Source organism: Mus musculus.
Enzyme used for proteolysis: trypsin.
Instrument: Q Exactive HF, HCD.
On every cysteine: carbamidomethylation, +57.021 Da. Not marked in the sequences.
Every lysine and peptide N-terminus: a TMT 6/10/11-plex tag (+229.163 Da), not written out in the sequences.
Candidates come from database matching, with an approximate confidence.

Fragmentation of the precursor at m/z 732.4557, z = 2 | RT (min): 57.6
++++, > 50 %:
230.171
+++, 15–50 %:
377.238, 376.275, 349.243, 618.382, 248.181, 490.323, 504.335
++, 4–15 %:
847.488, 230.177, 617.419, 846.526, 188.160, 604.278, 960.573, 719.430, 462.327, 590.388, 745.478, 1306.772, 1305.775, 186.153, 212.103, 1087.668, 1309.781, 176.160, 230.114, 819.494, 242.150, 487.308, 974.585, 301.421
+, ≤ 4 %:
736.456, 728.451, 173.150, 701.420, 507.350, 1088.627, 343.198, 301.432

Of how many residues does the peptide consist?
8 residues in total.

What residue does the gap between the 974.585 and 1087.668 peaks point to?
The separation is 113.083, consistent with leucine or isoleucine (L/I) at residue mass 113.084.

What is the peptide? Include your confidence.
FLQTQLQK
Confidence: 99%

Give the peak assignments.
whole tag (230.171) | b1 (377.238) | y1 (376.275) | a1 (349.243) | b3 (618.382) | b2 (490.323) | y2 (504.335) | b5 (847.488) | y3 (617.419) | y5 (846.526) | b6 (960.573) | b4 (719.430) | a2 (462.327) | a3 (590.388) | y4 (745.478) | int. QT-H2O (212.103) | y7 (1087.668) | int. QT (230.114) | a5 (819.494) | int. LQ (242.150) | y2-NH3 (487.308) | y6 (974.585) | y4-NH3 (728.451) | b4-H2O (701.420) | b7 (1088.627) | int. LQT (343.198)

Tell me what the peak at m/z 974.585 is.
The m/z 974.585 peak is y6, meaning the last 6 residues (QTQLQK), charge 1+.

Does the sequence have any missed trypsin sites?
None were missed.